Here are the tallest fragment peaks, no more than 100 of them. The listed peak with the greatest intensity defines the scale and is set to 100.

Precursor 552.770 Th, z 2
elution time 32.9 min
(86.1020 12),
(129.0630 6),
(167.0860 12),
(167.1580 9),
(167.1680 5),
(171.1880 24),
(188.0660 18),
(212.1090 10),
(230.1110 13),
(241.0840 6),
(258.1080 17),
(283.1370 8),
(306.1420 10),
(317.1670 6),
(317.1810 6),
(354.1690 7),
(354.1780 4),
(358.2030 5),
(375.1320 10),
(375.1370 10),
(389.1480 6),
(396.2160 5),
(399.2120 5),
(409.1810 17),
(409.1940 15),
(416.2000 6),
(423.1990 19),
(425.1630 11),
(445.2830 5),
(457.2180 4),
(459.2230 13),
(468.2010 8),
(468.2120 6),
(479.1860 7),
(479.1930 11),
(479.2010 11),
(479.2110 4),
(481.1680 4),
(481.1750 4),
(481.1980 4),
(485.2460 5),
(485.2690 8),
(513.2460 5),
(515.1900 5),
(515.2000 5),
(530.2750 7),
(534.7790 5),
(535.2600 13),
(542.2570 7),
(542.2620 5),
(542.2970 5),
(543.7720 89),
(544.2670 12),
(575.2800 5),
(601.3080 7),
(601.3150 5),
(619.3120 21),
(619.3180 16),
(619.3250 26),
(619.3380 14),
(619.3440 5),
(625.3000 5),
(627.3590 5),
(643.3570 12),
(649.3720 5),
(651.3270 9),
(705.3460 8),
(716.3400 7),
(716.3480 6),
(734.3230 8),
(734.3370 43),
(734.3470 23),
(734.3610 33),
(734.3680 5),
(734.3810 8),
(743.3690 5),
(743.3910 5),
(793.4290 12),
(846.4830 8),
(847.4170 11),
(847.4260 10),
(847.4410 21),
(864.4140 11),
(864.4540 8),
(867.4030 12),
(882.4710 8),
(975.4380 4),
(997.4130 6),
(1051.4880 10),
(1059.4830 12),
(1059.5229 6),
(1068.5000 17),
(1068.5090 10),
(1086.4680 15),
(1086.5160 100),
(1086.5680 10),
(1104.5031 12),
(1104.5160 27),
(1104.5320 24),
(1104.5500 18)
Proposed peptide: QEIDGKAGTW - probable, 90%
Mods: none; Protein match: Zinc finger and SCAN domain-containing protein 23 (ZSCAN23, Q3MJ62); Position in protein: 183-192; Protein's organism: Homo sapiens; Stretches of unproven order: Q1-E2, G5-G8, T9-W10
Peak annotations: 543.7720 = precursor-H2O++; 1104.5320 = precursor+; 734.3470 = y7+; 258.1080 = b2+; 619.3180 = y6+; 230.1110 = a2+; 847.4260 = y8+; 306.1420 = y2+; 354.1690 = b3-NH3+; 601.3080 = y6-H2O+; 716.3400 = y7-H2O+; 241.0840 = b2-NH3+; 468.2120 = b4-H2O+

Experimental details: Organism(s): Homo sapiens. The sample: strain: LCL 721.220; material: B-lymphoblast cell line; genotype: HLA-B*44:05 with tapasin; extract: MHC class I immunoaffinity purified peptides, acid eluted; fraction: 2. Peptides analyzed as is, no protease digest. Acquisition instrument: TripleTOF 5600.